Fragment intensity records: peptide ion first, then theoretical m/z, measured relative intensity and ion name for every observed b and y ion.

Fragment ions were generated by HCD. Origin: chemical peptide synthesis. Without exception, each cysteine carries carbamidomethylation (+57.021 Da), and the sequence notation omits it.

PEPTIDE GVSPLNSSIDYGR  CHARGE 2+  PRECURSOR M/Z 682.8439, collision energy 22
157.097 ... 50 b2
175.119 ... 2 y1
232.140 ... 26 y2
244.129 ... 61 b3
341.182 ... 5 b4
395.204 ... 40 y3
454.266 ... 19 b5
510.231 ... 37 y4
512.757 ... 9 y9^2+
561.283 ... 1000 y10^2+
568.309 ... 21 b6
604.799 ... 659 y11^2+
623.315 ... 33 y5
654.333 ... 12 y12^2+
655.341 ... 14 b7
710.347 ... 68 y6
742.373 ... 3 b8
797.379 ... 86 y7
855.457 ... 8 b9
911.422 ... 101 y8
970.484 ... 10 b10
1024.506 ... 30 y9
1121.559 ... 152 y10
1133.547 ... 11 b11
1208.591 ... 49 y11

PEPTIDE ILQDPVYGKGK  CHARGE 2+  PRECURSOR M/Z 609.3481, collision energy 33
147.113 ... 107 y1
204.134 ... 81 y2
227.175 ... 192 b2
332.229 ... 71 y3
355.234 ... 64 b3
374.721 ... 88 y7^2+
389.251 ... 201 y4
470.261 ... 57 b4
496.264 ... 28 y9^2+
552.314 ... 304 y5
552.806 ... 45 y10^2+
651.382 ... 48 y6
748.435 ... 1000 y7
863.462 ... 335 y8
991.521 ... 254 y9
1104.605 ... 87 y10

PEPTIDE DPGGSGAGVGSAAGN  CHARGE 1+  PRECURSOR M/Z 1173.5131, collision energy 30
133.061 ... 19 y1
190.082 ... 29 y2
261.119 ... 84 y3
270.108 ... 22 b3
327.130 ... 41 b4
332.156 ... 59 y4
414.162 ... 85 b5
419.188 ... 38 y5
471.183 ... 135 b6
476.210 ... 184 y6
542.221 ... 444 b7
575.278 ... 116 y7
599.242 ... 633 b8
632.300 ... 274 y8
698.310 ... 1000 b9
703.337 ... 80 y9
755.332 ... 241 b10
760.358 ... 108 y10
842.364 ... 195 b11
847.390 ... 24 y11
904.412 ... 40 y12
913.401 ... 244 b12
961.433 ... 68 y13
984.438 ... 280 b13
1041.460 ... 106 b14
1058.486 ... 83 y14

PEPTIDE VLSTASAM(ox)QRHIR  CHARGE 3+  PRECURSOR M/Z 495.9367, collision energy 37
175.119 ... 731 y1
213.160 ... 448 b2
288.203 ... 59 y2
300.192 ... 37 b3
355.214 ... 52 y5^2+
425.262 ... 271 y3
464.251 ... 111 y7^2+
507.767 ... 184 y8^2+
543.285 ... 199 y9^2+
593.809 ... 203 y10^2+
637.325 ... 1000 y11^2+
693.867 ... 230 y12^2+

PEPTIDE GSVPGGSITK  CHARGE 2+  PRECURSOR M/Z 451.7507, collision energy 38
145.061 ... 88 b2
147.113 ... 253 y1
248.160 ... 354 y2
330.190 ... 543 y7^2+
361.245 ... 100 y3
398.203 ... 46 b5
448.277 ... 60 y4
505.298 ... 156 y5
562.320 ... 834 y6
659.372 ... 1000 y7

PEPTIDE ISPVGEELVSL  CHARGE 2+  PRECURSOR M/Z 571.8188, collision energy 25
132.102 ... 315 y1
201.123 ... 155 b2
219.134 ... 1000 y2
318.202 ... 58 y3
397.245 ... 34 b4
560.329 ... 91 y5
583.309 ... 162 b6
712.351 ... 95 b7
825.435 ... 191 b8
924.504 ... 201 b9
942.514 ... 31 y9